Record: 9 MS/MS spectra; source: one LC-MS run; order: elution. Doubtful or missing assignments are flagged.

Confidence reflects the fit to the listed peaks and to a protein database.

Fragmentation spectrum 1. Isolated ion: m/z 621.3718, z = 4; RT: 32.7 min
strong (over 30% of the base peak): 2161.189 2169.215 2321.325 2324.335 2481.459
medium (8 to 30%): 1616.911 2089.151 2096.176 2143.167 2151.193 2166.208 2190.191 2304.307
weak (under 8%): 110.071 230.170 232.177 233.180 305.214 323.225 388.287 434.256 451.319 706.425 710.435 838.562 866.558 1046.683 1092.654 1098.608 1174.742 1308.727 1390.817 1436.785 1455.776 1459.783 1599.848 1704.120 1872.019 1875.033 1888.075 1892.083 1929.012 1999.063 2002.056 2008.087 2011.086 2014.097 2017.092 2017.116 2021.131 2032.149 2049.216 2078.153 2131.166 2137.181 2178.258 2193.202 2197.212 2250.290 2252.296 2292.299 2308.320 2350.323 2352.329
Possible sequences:
1. (+304.21)-EK(+304.21)PESEQYK(+304.21)K(+304.21), 0.90
Molecular formula: C87[13C]28H188N18[15N]8O32
Measured neutral mass: 2481.458 Da
Termini: one end was not made by the enzyme
Peak labels: 451.319 = y1, 1046.683 = y3, 1174.742 = y4, 1390.817 = y6, 1616.911 = y8, 2049.216 = y9, 434.256 = b1, 866.558 = b2, 1092.654 = b4, 1308.727 = b6, 1436.785 = b7, 1599.848 = b8, 2032.149 = b9, 838.562 = a2, 305.214 = cleaved tag

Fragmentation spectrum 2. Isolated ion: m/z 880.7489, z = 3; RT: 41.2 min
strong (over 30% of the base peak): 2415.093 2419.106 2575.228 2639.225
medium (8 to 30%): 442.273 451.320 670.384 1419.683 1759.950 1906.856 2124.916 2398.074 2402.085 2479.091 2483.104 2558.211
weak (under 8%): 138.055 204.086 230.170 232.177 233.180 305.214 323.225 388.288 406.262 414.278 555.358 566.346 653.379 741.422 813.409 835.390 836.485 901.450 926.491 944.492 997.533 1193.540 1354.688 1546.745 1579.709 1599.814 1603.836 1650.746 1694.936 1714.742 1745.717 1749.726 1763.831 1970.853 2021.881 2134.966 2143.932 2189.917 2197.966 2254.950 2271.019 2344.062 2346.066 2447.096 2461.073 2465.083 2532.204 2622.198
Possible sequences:
1. (+304.21)-HLDAC(+57.02)ETM(+15.99)GNATAIC(+57.02)SDK(+304.21) and a sodium ion in place of a proton (+21.982 Da), position not fixed by the fragments, 0.40
Measured neutral mass: 2639.225 Da
Peak labels: 451.320 = y1, 566.346 = y2, 653.379 = y3, 813.409 = y4, 926.491 = y5, 997.533 = y6, 1970.853 = y15, 442.273 = b1, 555.358 = b2, 670.384 = b3, 741.422 = b4, 901.450 = b5, 1714.742 = b13, 2189.917 = b17, 1906.856 = y15-64, 2021.881 = y16-64, 2134.966 = y17-64, 1579.709 = b12-64, 1650.746 = b13-64, 1763.831 = b14-64, 414.278 = a1, 305.214 = cleaved tag

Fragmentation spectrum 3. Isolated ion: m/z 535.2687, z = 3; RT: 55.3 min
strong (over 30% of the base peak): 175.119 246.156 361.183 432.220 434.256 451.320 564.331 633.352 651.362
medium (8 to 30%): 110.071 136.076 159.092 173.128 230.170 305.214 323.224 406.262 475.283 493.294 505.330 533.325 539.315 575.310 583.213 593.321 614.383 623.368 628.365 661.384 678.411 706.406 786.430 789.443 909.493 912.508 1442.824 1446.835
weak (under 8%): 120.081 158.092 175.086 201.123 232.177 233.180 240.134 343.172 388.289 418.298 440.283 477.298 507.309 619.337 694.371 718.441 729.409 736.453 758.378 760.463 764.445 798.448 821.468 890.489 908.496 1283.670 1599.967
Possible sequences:
1. (+304.21)-TSASIGSLC(+47.98)ADAR, 0.90
Molecular formula: C57[13C]7H111N17[15N]2O26S
Measured neutral mass: 1602.784 Da
Peak labels: 175.119 = y1, 246.156 = y2, 361.183 = y3, 432.220 = y4, 583.213 = y5, 406.262 = b1, 493.294 = b2, 564.331 = b3, 651.362 = b4, 764.445 = b5, 821.468 = b6, 908.496 = b7, 158.092 = y1-17, 343.172 = y3-18, 475.283 = b2-18, 633.352 = b4-18, 890.489 = b7-18, 623.368 = a4, 736.453 = a5, 173.128 = internal SI-28, 201.123 = internal SI, 305.214 = cleaved tag

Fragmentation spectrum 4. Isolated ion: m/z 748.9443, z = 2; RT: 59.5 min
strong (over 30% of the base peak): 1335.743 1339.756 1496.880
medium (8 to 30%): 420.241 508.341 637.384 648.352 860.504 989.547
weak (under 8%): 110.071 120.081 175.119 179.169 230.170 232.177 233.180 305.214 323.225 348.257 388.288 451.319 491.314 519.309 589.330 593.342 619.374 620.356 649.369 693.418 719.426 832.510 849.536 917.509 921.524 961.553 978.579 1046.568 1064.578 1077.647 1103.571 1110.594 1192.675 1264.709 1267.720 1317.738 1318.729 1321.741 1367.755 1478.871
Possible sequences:
1. (+304.21)-DVEVLEGK(+304.21), 0.99
Molecular formula: C54[13C]14H115N11[15N]4O21
Measured neutral mass: 1495.874 Da
Peak labels: 451.319 = y1, 508.341 = y2, 637.384 = y3, 849.536 = y5, 978.579 = y6, 1077.647 = y7, 420.241 = b1, 519.309 = b2, 648.352 = b3, 860.504 = b5, 989.547 = b6, 1046.568 = b7, 619.374 = y3-18, 832.510 = y5-17, 961.553 = y6-17, 491.314 = a2, 620.356 = a3, 1496.880 = p, 305.214 = cleaved tag

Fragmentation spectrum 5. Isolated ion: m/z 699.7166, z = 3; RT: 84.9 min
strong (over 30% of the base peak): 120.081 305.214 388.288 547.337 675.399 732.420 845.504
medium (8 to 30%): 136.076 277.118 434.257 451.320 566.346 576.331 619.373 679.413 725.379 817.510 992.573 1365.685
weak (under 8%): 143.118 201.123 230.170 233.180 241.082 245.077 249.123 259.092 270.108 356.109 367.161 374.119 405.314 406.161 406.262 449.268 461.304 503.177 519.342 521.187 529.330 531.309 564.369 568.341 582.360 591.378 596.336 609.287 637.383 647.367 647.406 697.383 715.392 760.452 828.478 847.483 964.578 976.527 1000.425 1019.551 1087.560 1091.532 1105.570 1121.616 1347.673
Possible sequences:
1. (+304.21)-EIQGLFEED(-18.01)IADK(+304.21), 0.60
2. (+304.21)-EIQGLFEEDIAD(-18.01)K(+304.21), 0.10
3. (+304.21)-EIQGLFEE(-18.01)DIADK(+304.21), 0.05
Same sequence; the site is what is uncertain.
Measured neutral mass: 2096.128 Da
Peak labels under the best match: 451.320 = y1, 566.346 = y2, 637.383 = y3, 847.483 = y5, 976.527 = y6, 1105.570 = y7, 434.257 = b1, 547.337 = b2, 675.399 = b3, 732.420 = b4, 845.504 = b5, 992.573 = b6, 1121.616 = b7, 1347.673 = b9, 619.373 = y3-18, 1087.560 = y7-18, 529.330 = b2-18, 715.392 = b4-17, 828.478 = b5-17, 406.262 = a1, 519.342 = a2, 647.406 = a3, 817.510 = a5, 964.578 = a6, 241.082 = internal EE-18, 249.123 = internal FE-28, 259.092 = internal EE, 277.118 = internal FE, 356.109 = internal EED(-18.01), 406.161 = internal FEE, 503.177 = internal FEED(-18.01), 120.081 = imm F, 305.214 = cleaved tag

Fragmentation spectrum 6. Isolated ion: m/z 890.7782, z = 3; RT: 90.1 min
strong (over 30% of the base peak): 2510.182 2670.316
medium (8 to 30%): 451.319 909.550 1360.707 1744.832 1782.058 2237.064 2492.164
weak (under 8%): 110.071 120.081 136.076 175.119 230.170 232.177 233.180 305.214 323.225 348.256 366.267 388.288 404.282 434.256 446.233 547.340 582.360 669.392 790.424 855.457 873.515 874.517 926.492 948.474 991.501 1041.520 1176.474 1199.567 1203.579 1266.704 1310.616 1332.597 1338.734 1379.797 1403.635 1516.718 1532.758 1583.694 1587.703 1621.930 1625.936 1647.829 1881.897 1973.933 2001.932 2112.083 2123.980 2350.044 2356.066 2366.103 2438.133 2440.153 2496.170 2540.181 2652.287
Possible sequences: not identified
Measured neutral mass: 2669.313 Da

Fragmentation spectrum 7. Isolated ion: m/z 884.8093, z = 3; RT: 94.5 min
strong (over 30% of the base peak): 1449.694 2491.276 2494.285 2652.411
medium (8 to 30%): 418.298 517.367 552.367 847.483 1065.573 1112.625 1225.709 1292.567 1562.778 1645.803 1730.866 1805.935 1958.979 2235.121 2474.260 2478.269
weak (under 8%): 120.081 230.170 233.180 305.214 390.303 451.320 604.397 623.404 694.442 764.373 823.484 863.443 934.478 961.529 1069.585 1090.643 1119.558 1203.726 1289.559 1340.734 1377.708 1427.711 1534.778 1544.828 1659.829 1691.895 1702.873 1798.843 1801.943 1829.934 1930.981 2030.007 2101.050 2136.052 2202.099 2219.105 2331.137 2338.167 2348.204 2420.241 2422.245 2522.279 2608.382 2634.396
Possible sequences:
1. (+304.21)-LVSQDNFGFDLPAVEAATK(+304.21) plus a sodium ion in place of a proton (+21.982 Da), site not determined, 0.90
Measured neutral mass: 2651.406 Da
Peak labels: 451.320 = y1, 552.367 = y2, 623.404 = y3, 694.442 = y4, 823.484 = y5, 1090.643 = y8, 1203.726 = y9, 1340.734 = y10, 1544.828 = y12, 1691.895 = y13, 1805.935 = y14, 2136.052 = y17, 2235.121 = y18, 418.298 = b1, 517.367 = b2, 604.397 = b3, 847.483 = b5, 961.529 = b6, 1449.694 = b10, 1562.778 = b11, 1659.829 = b12, 1730.866 = b13, 1829.934 = b14, 1958.979 = b15, 2030.007 = b16, 2101.050 = b17, 2202.099 = b18, 390.303 = a1, 1534.778 = a11, 1702.873 = a13, 1801.943 = a14, 1930.981 = a15, 2652.411 = p, 120.081 = imm F, 305.214 = cleaved tag

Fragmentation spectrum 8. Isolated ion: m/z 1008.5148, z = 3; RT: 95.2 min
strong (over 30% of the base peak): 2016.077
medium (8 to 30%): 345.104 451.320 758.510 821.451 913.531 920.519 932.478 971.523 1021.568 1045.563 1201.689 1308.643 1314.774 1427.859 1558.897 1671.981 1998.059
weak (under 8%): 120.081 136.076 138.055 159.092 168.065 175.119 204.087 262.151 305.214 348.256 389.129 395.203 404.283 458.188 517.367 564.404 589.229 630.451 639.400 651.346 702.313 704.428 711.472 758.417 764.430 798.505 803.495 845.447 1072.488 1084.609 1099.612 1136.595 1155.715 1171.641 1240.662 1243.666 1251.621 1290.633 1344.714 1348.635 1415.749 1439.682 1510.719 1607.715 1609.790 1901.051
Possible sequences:
1. (+304.21)-VILQPLEGIM(+15.99)GSDYIN(+0.98)ANYVDGYR selected as M+2, 0.30
2. (+304.21)-VILQPLEGIM(+15.99)GSDYINAN(+0.98)YVDGYR selected as M+2, 0.30
Measured neutral mass: 3022.523 Da (M+2 peak)
Peak labels under the best match: 175.119 = y1, 395.203 = y3, 404.283 = b1, 517.367 = b2, 630.451 = b3, 758.510 = b4, 1558.897 = b12, 136.076 = imm Y, 305.214 = cleaved tag

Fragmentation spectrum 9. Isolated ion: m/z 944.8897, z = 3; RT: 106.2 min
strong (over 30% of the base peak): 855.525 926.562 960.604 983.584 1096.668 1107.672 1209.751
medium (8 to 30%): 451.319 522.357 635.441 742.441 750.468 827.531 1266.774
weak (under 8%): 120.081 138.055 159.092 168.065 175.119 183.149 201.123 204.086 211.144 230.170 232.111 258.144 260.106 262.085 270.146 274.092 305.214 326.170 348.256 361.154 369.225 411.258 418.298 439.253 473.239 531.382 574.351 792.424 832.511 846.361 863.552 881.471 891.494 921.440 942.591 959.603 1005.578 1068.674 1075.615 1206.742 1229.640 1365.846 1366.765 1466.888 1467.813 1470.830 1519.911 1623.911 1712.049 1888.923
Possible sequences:
1. (+304.21)-LIN(-17.03)GGIAGLIGVTC(+57.02)VFPIDLAK(+304.21), 0.70
Measured neutral mass: 2831.647 Da
Peak labels: 451.319 = y1, 522.357 = y2, 635.441 = y3, 750.468 = y4, 863.552 = y5, 960.604 = y6, 1107.672 = y7, 1206.742 = y8, 1366.765 = y9, 1467.813 = y10, 1623.911 = y12, 418.298 = b1, 531.382 = b2, 742.441 = b5, 855.525 = b6, 926.562 = b7, 983.584 = b8, 1096.668 = b9, 1209.751 = b10, 1266.774 = b11, 1365.846 = b12, 1466.888 = b13, 942.591 = y6-18, 827.531 = a6, 1068.674 = a9, 183.149 = internal PI-28, 201.123 = internal VT, 211.144 = internal PI, 232.111 = internal C(+57.02)V-28, 258.144 = internal GVT, 260.106 = internal C(+57.02)V, 262.085 = internal TC(+57.02), 326.170 = internal PID, 361.154 = internal VTC(+57.02), 439.253 = internal PIDL, 473.239 = internal FPID, 120.081 = imm F, 305.214 = cleaved tag

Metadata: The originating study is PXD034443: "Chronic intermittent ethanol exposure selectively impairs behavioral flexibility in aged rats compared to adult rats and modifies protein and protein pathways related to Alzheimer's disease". Sample: Rattus norvegicus. Recorded for this sample: material: hippocampus; time: aged (70 weeks old at start); tmt mix: ethanol gavage and water gavage rats; fraction: 17. Digestion was done with trypsin. Spectra from Q Exactive HF.